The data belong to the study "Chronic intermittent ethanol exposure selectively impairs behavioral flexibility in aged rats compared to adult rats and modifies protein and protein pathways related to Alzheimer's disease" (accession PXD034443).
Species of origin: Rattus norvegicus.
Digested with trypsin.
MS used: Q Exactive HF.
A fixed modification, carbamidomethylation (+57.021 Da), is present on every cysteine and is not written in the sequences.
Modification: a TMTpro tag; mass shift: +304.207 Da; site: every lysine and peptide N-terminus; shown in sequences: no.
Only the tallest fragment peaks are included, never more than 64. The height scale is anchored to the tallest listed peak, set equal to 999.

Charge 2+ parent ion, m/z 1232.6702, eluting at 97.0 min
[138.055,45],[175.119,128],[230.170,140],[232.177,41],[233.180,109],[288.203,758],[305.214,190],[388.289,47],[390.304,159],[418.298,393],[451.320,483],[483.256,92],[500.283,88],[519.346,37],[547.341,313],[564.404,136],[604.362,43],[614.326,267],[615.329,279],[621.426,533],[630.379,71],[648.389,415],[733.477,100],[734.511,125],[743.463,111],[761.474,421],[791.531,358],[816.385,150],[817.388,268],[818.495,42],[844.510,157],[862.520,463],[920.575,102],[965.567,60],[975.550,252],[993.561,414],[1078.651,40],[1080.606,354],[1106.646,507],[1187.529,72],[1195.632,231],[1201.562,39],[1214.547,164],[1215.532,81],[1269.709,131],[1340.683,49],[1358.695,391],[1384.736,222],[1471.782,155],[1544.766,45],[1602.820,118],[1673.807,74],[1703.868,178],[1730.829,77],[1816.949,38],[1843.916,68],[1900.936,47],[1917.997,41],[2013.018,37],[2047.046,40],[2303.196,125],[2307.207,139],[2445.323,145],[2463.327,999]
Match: IETITMIYDCEGLGLK
Probability: 99%
Molecular formula: C97[13C]14H184N20[15N]4O33S2; Calculated monoisotopic mass: 2463.3250 Da; Matched intensity: 65%; Bond coverage: 15 of 15; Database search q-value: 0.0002; From protein: SEC14-like protein 2 (Sec14l2, Q99MS0); Position in protein: 146-161; Organism: Rattus norvegicus; Measured neutral mass: 2463.326 Da
Marked peaks:
[138.055,45] "unknown",[175.119,128] "unknown",[230.170,140] "unknown",[232.177,41] "unknown",[233.180,109] "unknown",[288.203,758] "unknown",[305.214,190] "whole tag",[388.289,47] "unknown",[390.304,159] "a1",[418.298,393] "b1",[451.320,483] "y1",[483.256,92] "unknown",[500.283,88] "unknown",[519.346,37] "a2",[547.341,313] "b2",[564.404,136] "y2",[604.362,43] "unknown",[614.326,267] "unknown",[615.329,279] "unknown",[621.426,533] "y3",[630.379,71] "b3-H2O",[648.389,415] "b3",[733.477,100] "a4",[734.511,125] "y4",[743.463,111] "b4-H2O",[761.474,421] "b4",[791.531,358] "y5",[816.385,150] "unknown",[817.388,268] "unknown",[818.495,42] "unknown",[844.510,157] "b5-H2O",[862.520,463] "b5",[920.575,102] "y6",[965.567,60] "a6",[975.550,252] "b6-H2O",[993.561,414] "b6",[1078.651,40] "a7",[1080.606,354] "y7",[1106.646,507] "b7",[1187.529,72] "unknown",[1195.632,231] "y8",[1201.562,39] "unknown",[1214.547,164] "unknown",[1215.532,81] "unknown",[1269.709,131] "b8",[1340.683,49] "y9-H2O",[1358.695,391] "y9",[1384.736,222] "b9",[1471.782,155] "y10",[1544.766,45] "b10",[1602.820,118] "y11",[1673.807,74] "b11",[1703.868,178] "y12",[1730.829,77] "b12",[1816.949,38] "y13",[1843.916,68] "b13",[1900.936,47] "b14",[1917.997,41] "y14",[2013.018,37] "unknown",[2047.046,40] "y15",[2303.196,125] "unknown",[2307.207,139] "unknown",[2445.323,145] "unknown",[2463.327,999] "unknown"